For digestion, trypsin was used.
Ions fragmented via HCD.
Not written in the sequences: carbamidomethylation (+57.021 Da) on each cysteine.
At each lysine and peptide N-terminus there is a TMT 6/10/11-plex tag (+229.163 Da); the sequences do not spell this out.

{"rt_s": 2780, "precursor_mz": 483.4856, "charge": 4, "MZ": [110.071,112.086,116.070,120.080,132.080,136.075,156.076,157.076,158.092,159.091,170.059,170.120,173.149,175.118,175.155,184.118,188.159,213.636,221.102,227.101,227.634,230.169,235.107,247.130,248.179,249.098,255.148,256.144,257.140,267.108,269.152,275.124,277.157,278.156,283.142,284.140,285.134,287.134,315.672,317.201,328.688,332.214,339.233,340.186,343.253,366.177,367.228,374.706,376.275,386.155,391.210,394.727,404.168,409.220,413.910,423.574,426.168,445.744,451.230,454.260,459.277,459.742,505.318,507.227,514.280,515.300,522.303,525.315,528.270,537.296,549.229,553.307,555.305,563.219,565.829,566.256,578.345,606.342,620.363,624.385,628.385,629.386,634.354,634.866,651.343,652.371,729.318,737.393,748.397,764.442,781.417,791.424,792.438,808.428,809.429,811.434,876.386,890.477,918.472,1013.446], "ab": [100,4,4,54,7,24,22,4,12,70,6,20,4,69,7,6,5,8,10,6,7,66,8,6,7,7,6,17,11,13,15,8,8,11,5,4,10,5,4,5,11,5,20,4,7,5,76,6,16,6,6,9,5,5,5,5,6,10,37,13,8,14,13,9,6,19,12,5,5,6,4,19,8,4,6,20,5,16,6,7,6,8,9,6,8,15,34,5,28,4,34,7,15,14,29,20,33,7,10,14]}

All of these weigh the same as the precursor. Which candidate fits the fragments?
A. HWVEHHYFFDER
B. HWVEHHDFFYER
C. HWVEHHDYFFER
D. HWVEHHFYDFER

D, peptide HWVEHHFYDFER.

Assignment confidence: 99%
Peaks accounted for:
H immonium	110.07
b1+	367.23
W immonium	159.09
y1+	175.12
tag ion	230.17
F immonium	120.08
y3+	451.23
y5+	729.32
b4+	781.42
y6+	876.39
Y immonium	136.08
y4+	566.26
a1+	339.23
b2+	553.31
b3+	652.37
y7+	1013.45
b5++	459.74
internal EH	267.11
y1-NH3+	158.09
internal HF-CO	257.14
b5+	918.47
internal HF	285.13
y7++	507.23
b2++	277.16
internal HH	275.12
a5+	890.48
internal EH-H2O	249.10
a3+	624.39
b1++	184.12
internal HH-CO	247.13
internal FYD	426.17
internal EHH-H2O	386.16
b4++	391.21
a2+	525.32
internal EHH	404.17
y2-NH3+	287.13
b6++	528.27
internal VEH	366.18
y4-NH3+	549.23
R-NH3 immonium	112.09
internal HFYD	563.22